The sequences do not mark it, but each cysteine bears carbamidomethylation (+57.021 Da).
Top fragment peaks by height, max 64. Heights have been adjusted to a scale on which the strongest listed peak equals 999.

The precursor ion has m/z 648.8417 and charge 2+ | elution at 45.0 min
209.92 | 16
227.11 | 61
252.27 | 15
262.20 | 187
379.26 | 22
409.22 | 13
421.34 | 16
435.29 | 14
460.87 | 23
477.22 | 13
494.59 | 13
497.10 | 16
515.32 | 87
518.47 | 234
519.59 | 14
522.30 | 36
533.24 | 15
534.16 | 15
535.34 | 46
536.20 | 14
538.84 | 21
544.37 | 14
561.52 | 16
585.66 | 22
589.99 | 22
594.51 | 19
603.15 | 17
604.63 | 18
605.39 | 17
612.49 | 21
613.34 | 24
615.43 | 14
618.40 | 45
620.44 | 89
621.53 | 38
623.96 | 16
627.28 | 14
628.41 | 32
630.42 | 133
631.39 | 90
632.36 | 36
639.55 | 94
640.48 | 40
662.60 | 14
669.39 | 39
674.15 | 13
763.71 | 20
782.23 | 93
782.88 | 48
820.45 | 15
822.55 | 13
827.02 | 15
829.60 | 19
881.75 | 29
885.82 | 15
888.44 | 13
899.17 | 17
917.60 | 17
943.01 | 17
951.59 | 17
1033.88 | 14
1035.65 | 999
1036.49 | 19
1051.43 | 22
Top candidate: TCPGVIFIYAR - secure, 99%
Mods: only the fixed ones; Monoisotopic mass: 1295.6696 Da; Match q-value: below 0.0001; Order taken from the database: T1-C2, P3-G4, I8-Y9, A10-R11
Peak annotations: y4 522.30, y5 669.39, y6 782.23, y7 881.75, y9 1035.65, y9++ 518.47, b2 262.20, b5 515.32, b6 628.41, b9 1051.43, prec-H2O++ 639.55, y9 isotope 1036.49

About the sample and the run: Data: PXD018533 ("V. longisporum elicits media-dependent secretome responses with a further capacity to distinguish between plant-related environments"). Sample origin: Verticillium longisporum. Proteolysis: trypsin. Peptides were fragmented with CID and the spectra were recorded on LTQ Orbitrap Velos. The fragment scans are low resolution (about ±0.5 m/z).